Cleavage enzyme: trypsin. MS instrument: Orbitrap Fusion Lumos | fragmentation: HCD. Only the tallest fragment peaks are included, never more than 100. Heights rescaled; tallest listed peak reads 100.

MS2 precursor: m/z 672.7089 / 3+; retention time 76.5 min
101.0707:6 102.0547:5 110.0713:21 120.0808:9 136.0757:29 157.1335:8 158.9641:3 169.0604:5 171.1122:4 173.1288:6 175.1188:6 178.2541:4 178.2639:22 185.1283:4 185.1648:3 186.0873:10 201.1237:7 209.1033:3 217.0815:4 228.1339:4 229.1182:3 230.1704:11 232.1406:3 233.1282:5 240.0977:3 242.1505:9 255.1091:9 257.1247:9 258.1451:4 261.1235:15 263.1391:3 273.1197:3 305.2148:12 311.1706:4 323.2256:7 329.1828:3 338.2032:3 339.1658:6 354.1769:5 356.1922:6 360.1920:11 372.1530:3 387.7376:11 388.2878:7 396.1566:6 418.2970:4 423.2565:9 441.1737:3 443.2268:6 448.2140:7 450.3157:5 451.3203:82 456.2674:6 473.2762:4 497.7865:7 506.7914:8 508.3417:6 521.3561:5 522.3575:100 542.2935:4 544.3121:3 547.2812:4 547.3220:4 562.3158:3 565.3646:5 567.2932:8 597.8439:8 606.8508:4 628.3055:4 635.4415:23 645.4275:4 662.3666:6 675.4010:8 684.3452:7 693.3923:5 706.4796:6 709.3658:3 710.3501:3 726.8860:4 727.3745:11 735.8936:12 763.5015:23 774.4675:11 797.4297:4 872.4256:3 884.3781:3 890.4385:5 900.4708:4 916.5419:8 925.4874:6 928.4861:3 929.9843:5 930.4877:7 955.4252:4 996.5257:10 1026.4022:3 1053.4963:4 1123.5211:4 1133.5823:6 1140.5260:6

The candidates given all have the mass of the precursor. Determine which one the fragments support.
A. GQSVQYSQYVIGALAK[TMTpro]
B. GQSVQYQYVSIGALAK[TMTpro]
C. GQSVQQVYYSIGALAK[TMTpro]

C (GQSVQQVYYSIGALAK[TMTpro]). Matched fragment ions of the b and y series: 8 for A, 9 for B and 12 for C.

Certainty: 99%
Marked peaks:
* 101.0707 = immonium Q
* 136.0757 = immonium Y
* 157.1335 = internal AL-CO
* 169.0604 = b2-NH3
* 171.1122 = internal IG
* 173.1288 = internal SI-CO
* 185.1283 = internal AL
* 186.0873 = b2
* 201.1237 = internal SI
* 228.1339 = internal VQ
* 242.1505 = internal IGA
* 255.1091 = b3-H2O
* 257.1247 = internal QQ
* 258.1451 = internal SIG
* 263.1391 = internal VY
* 273.1197 = b3
* 305.2148 = cleaved tag
* 329.1828 = internal SIGA
* 354.1769 = b4-H2O
* 356.1922 = internal VQQ
* 443.2268 = internal QSVQ
* 451.3203 = y1
* 522.3575 = y2
* 628.3055 = b6
* 635.4415 = y3
* 706.4796 = y4
* 709.3658 = b7-H2O
* 710.3501 = b7-NH3
* 727.3745 = b7
* 763.5015 = y5
* 872.4256 = b8-H2O
* 890.4385 = b8
* 1053.4963 = b9
* 1140.5260 = b10